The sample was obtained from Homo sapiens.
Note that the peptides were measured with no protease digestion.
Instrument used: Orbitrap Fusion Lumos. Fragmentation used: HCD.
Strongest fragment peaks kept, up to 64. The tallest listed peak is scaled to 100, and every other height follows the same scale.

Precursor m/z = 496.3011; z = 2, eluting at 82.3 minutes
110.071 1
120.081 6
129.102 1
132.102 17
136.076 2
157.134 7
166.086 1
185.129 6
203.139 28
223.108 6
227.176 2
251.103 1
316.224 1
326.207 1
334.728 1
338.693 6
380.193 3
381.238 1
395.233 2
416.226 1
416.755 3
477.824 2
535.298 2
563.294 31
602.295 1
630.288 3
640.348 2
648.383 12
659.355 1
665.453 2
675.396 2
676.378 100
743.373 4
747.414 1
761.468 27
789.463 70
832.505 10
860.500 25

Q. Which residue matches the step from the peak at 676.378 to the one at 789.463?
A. A difference of 113.085 is observed; it matches leucine or isoleucine (L/I), residue mass 113.084.

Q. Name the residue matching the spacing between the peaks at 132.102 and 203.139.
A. Delta = 71.037; match: alanine (A) (residue mass 71.037).

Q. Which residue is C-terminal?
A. Leucine or isoleucine, symbol L/I.

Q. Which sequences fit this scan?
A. RATSFLLAL
Assignment confidence: almost certain, 99%
Next best: n/a

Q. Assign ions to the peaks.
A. 120.081: Imm-F, 132.102: y1, 185.129: y2-H2O, 203.139: y2, 227.176: internal LL, 316.224: y3, 338.693: b6++, 395.233: b7++, 416.226: b4, 535.298: a5, 563.294: b5, 648.383: a6, 659.355: b6-NH3, 676.378: b6, 761.468: a7, 789.463: b7, 832.505: a8, 860.500: b8

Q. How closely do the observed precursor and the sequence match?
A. m/z calculated: 496.3004. Resulting error: +1.4 ppm.

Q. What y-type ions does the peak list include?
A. y1, y2 and y3.

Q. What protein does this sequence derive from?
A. Dolichyl-diphosphooligosaccharide--protein glycosyltransferase subunit 1 (RPN1, P04843), residues 65 to 73.